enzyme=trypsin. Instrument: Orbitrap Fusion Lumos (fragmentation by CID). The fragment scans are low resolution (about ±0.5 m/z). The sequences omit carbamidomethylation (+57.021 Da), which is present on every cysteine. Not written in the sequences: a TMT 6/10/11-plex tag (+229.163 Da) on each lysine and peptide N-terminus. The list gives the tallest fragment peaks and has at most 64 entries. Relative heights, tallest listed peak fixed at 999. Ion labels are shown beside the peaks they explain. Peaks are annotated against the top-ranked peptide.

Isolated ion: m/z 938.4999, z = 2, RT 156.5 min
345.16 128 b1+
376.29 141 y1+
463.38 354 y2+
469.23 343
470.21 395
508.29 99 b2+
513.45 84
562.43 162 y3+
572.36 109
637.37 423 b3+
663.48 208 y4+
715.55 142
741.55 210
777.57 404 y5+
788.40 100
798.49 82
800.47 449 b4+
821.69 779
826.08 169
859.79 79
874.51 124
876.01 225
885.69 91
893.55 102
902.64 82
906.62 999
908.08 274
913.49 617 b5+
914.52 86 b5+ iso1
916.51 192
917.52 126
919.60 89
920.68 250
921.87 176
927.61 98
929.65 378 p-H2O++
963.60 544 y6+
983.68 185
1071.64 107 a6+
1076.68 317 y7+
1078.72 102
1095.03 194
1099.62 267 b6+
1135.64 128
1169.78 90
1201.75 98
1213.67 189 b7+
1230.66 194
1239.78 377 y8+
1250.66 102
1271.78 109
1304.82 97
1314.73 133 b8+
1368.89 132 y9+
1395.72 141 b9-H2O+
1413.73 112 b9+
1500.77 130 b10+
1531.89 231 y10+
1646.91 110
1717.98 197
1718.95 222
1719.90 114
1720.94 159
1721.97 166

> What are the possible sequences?
DYEYLWNTVSK
Match probability: 99%

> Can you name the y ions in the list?
y1, y2, y3, y4, y5, y6, y7, y8, y9 and y10.

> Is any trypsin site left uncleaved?
Count: 0.

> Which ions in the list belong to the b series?
b1, b2, b3, b4, b5, b6, b7, b8, b9 and b10.

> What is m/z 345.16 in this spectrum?
At m/z 345.16 the ion is b1+, which denotes the first residue (D), charge 1+.